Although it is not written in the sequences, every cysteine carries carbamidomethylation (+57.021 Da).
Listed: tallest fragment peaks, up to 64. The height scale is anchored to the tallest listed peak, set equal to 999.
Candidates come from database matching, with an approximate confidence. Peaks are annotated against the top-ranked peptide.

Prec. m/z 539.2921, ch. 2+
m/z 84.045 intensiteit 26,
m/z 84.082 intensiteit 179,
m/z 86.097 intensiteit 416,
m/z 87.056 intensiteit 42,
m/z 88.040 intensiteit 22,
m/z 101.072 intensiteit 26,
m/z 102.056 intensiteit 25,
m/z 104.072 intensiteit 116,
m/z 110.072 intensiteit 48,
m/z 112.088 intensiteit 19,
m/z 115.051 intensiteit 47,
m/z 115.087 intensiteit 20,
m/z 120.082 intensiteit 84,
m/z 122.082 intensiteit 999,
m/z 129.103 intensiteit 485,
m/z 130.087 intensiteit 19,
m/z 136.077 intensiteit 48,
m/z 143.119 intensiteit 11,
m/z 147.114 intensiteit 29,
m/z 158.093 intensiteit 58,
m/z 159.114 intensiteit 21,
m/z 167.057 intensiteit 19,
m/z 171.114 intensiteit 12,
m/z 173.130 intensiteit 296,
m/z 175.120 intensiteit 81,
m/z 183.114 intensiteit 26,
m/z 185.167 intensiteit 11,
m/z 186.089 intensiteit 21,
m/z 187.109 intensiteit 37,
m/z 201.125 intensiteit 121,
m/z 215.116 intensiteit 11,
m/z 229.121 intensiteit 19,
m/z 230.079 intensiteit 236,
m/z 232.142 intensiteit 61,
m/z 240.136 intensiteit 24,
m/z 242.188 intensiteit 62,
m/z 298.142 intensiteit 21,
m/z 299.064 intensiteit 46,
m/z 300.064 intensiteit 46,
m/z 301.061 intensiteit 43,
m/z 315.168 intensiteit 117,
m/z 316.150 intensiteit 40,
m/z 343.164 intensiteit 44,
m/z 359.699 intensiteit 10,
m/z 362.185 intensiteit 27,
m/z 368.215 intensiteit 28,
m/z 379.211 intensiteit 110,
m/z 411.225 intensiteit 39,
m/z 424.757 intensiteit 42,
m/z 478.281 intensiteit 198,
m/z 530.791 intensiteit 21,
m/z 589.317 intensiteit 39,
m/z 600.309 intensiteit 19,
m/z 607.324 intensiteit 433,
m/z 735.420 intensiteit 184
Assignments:
175.12: y1 +R
232.14: y2 +G
379.21: y3 +F
478.28: y4 +V
607.32: y5 +E
735.42: y6 +K
368.22: y6^2+
424.76: y7^2+ +L
115.05: b2 +GG
230.08: b3 +D
343.16: b4 +L
600.31: b6 +KE
158.09: y1-NH3
215.12: y2-NH3
362.19: y3-NH3
589.32: y5-H2O
359.70: y6-NH3^2+
87.06: a2
315.17: a4
201.13: internal DL-CO
229.12: internal DL
242.19: internal LK
84.05: imm. E-H2O
84.08: imm. K-NH3
86.10: imm. L/I
88.04: imm. D
102.06: imm. E
112.09: imm. R-NH3
120.08: imm. F
Top candidate: GGDLKEVFGR (confident, 99%)
Elemental formula: C47H76N14O15; Precursor mass error: +7.6 ppm; Cleavages seen: 8 of 9; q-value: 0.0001; Precursor neutral mass: 1076.570 Da; Residues the ladder does not order: none

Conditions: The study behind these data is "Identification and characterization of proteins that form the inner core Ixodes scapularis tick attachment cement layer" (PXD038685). Organisms in this study: Ixodes scapularis and Oryctolagus cuniculus. The sample: extract: urea protein extract, trypsin digest. Digestion protease: trypsin. Instrument for these spectra: Q Exactive HF.